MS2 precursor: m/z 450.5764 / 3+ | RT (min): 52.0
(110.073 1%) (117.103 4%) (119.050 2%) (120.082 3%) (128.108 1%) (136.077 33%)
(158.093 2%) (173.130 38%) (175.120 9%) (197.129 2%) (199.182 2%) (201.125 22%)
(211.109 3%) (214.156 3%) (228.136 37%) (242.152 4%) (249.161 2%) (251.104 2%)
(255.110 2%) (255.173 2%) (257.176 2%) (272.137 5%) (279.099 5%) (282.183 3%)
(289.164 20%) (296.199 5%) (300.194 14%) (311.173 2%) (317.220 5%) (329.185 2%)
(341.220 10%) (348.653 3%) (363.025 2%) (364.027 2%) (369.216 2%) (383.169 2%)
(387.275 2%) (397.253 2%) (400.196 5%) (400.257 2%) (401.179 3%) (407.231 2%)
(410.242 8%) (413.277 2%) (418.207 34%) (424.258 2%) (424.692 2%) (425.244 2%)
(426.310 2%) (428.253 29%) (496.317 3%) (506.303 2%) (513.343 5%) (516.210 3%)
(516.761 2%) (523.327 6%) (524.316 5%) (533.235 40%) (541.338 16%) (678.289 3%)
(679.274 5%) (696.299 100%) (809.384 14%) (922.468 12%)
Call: SLVQIIYDENR
Conf.: 50%
Lower-ranked matches: SIVQIIYDENR (50%)
Precursor neutral mass: 1348.707 Da
Ion assignments under the best match:
175.120 y1 +R
289.164 y2 +N
418.207 y3 +E
533.235 y4 +D
696.299 y5 +Y
348.653 y5^2+
809.384 y6 +I
922.468 y7 +I
201.125 b2 +SL
300.194 b3 +V
428.253 b4 +Q
541.338 b5 +I
158.093 y1-17
272.137 y2-17
400.196 y3-18
401.179 y3-17
516.210 y4-17
678.289 y5-18
679.274 y5-17
516.761 y8-18^2+
282.183 b3-18
410.242 b4-18
523.327 b5-18
524.316 b5-17
173.130 a2
400.257 a4
513.343 a5
214.156 int QI-28
228.136 int VQ
242.152 int QI
251.104 int YD-28
279.099 int YD
341.220 int LVQ
136.077 imm. Y

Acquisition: The specimen is from Homo sapiens. Protein digestion was performed with trypsin. The fragmentation method was HCD.